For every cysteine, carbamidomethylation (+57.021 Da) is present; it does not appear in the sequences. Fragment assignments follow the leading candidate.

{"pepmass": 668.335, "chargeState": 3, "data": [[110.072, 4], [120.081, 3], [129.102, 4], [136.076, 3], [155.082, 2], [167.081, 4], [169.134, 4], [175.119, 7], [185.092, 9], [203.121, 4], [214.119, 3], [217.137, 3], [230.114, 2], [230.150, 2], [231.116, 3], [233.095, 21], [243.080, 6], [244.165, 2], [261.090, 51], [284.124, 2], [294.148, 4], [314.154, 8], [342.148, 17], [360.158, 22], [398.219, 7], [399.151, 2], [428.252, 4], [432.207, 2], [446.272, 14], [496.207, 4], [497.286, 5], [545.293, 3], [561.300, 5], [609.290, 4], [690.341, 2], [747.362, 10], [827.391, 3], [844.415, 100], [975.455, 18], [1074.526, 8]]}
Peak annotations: y2 +M(ox)K = 294.148; y4 +SD = 496.207; y5 +L = 609.290; b3 +FLH = 398.219; b4 +V = 497.286; y1-H2O = 129.102; y2-CH4SO = 230.150; y4-CH4SO = 432.207; y5-CH4SO = 545.293; imm H = 110.072; imm F = 120.081
Likeliest peptide: FLHVPVQSGSDQVLSDM(ox)K (very likely, 90%)
PTMs: oxidation on M17
Elemental formula: C87H139N23O29S
Theoretical neutral mass: 2001.9830 Da
Protein's organism: Spodoptera frugiperda
Observed mass: 2001.983 Da
Residues whose order the peaks leave open: F1-H3, P5-V13, S15-D16, M17-K18

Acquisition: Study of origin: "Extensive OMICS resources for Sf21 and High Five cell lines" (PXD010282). The study covers Spodoptera frugiperda and Trichoplusia ni. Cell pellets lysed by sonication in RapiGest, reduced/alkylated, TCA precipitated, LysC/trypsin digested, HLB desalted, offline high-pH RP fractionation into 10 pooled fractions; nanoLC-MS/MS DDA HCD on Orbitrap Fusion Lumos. The sample: strain: Sf21; material: cells; extract: tryptic peptides, high pH reversed-phase prefractionated; method: MaxQuant Andromeda peak list, HCD FTMS. Enzyme used for proteolysis: trypsin. Charge deconvolution was applied to those fragments whose charge was readable.